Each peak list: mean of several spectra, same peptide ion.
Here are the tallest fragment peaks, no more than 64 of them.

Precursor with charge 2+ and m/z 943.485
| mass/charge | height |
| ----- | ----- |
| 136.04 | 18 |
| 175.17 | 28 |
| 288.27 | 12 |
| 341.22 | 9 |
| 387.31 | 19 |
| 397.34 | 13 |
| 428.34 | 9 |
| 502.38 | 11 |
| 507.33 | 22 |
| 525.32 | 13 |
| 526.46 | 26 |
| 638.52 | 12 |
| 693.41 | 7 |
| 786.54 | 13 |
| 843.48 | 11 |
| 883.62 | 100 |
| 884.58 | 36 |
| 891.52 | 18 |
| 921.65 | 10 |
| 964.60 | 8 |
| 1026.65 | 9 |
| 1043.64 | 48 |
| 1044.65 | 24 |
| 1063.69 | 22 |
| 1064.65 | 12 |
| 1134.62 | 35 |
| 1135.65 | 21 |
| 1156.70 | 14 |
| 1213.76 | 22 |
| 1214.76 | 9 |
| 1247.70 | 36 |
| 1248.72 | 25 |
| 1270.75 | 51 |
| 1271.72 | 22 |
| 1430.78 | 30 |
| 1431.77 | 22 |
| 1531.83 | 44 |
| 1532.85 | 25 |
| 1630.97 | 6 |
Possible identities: {"AAIVTC[Carbamidomethyl]GGLC[Carbamidomethyl]PGLNDVIR": "secure"}
Calculated mass: 1884.9550 Da
Matched intensity: 65%
Backbone bonds with an ion: 13 of 17
Residues the ladder does not order: A1-I3, G12-N14
Assigned peaks:
m/z 883.62: y(8)
m/z 1270.75: y(12)
m/z 1043.64: y(9)
m/z 1531.83: y(14)
m/z 884.58: y(8) M+1
m/z 1430.78: y(13)
m/z 175.17: y(1)
m/z 1532.85: y(14) M+1
m/z 1044.65: y(9) M+1
m/z 1431.77: y(13) M+1
m/z 1271.72: y(12) M+1
m/z 1213.76: y(11)
m/z 387.31: y(3)
m/z 1156.70: y(10)
m/z 786.54: y(7)
m/z 288.27: y(2)
m/z 502.38: y(4)
m/z 843.48: b(9)
m/z 1214.76: y(11) M+1
m/z 428.34: a(5)
m/z 1026.65: y(9)-NH3
m/z 1630.97: y(15)

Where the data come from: The sample is from Zea mays. The data were collected using HCD fragmentation. The fragment scans are low resolution (about ±0.5 m/z).